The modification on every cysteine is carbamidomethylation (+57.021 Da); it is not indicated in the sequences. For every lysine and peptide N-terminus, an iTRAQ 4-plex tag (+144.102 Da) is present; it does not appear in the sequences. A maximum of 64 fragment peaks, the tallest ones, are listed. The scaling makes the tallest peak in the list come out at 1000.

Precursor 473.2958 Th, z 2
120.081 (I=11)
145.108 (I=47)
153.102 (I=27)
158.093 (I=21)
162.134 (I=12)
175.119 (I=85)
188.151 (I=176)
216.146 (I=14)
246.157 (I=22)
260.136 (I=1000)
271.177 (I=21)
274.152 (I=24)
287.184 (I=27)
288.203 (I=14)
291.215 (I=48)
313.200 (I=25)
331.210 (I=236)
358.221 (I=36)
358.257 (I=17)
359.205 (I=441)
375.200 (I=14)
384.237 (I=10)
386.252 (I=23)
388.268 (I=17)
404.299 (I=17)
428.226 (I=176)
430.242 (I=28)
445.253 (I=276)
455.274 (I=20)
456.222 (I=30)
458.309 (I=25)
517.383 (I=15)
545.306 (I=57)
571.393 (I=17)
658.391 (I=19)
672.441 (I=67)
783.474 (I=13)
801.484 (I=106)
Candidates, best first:
1. ETLGLLR 90%
Monoisotopic mass: 944.5777 Da; Error: -0.7 ppm; Matched intensity: 13%; Backbone bonds with an ion: 6 of 6; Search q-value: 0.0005; Taxon: Mus musculus; Precursor neutral mass: 944.577 Da; Order not fixed by the main ion series: none
Peak identities:
mz,ion
145.11,whole tag
158.09,y1-NH3
175.12,y1
246.16,a1
271.18,y2-NH3
274.15,b1
288.20,y2
375.20,b2
458.31,y4
545.31,b4
571.39,y5
658.39,b5
672.44,y6

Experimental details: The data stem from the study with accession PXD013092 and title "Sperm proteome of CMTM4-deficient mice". Sampled organism(s): Mus musculus. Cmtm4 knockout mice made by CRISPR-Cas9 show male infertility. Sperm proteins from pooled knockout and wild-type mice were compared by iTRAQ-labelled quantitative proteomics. Sample details: material: sperm; itraq mix: Cmtm4 knockout and wild type. The digesting enzyme was trypsin. These spectra were measured on Q Exactive.